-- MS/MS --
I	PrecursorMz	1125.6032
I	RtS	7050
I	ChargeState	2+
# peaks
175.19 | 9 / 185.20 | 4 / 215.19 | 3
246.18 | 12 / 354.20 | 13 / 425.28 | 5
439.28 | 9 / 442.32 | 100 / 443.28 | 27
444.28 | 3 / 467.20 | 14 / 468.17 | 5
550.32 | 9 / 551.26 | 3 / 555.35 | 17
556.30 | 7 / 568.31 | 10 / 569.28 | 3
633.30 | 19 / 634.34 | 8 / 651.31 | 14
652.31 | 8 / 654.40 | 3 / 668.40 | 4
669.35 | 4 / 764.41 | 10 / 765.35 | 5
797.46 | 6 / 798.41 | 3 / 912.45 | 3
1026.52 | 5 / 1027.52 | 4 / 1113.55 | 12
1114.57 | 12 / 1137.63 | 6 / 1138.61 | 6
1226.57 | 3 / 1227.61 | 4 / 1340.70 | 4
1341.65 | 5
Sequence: (pyro)-QELLTTLQNLSNDELLPVAR
Probability correct: 99%
Next best: n/a
Chemical formula: C98H164N26O34 | Error: +0.7 ppm | Explained intensity: 78% | Cleavages seen: 15 of 19 | Measured neutral mass: 2249.192 Da | Order not fixed by the main ion series: Q1-L3, L7-Q8, P17-V18
Identified fragments:
- 175.19: y1
- 246.18: y2
- 354.20: b3
- 425.28: y4-17
- 439.28: a4
- 442.32: y4
- 443.28: y4 M+1
- 467.20: b4
- 468.17: b4 M+1
- 550.32: b5-18
- 555.35: y5
- 556.30: y5 M+1
- 568.31: b5
- 569.28: b5 M+1
- 651.31: b6-18
- 668.40: y6
- 669.35: b6
- 764.41: b7-18
- 797.46: y7
- 798.41: y7 M+1
- 912.45: y8
- 1026.52: y9
- 1113.55: y10
- 1137.63: b10
- 1226.57: y11
- 1340.70: y12

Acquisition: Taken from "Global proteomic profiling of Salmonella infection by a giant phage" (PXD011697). The sample material stems from Salmonella phage SPN3US. The peptides come from proteins digested with trypsin. These spectra were measured on Orbitrap Fusion Lumos. Fragment masses are of low resolution, good to about 0.5 m/z.